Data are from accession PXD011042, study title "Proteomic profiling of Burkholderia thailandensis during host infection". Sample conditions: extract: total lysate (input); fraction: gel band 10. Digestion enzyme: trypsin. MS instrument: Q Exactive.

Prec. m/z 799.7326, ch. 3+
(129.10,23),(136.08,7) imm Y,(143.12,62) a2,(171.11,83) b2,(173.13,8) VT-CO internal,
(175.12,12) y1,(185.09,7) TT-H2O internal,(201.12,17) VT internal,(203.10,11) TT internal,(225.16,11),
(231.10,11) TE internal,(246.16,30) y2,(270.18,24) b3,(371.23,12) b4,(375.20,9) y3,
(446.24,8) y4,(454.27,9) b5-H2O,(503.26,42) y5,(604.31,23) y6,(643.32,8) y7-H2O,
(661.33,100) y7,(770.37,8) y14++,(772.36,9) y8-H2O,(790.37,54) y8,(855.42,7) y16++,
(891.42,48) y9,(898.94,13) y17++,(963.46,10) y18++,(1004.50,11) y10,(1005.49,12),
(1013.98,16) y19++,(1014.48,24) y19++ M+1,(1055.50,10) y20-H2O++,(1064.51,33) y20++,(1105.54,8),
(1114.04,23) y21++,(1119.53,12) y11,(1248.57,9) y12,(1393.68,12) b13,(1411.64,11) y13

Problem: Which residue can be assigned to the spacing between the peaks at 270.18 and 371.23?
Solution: The interval measures 101.05 and matches threonine (T), residue mass 101.05.

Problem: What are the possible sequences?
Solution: AVVTTESGLKYEDLTEGTGAEAR [near certain, 99%]

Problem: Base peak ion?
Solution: The signal at m/z 661.33 corresponds to y7, namely the last 7 residues (GTGAEAR), charge 1+.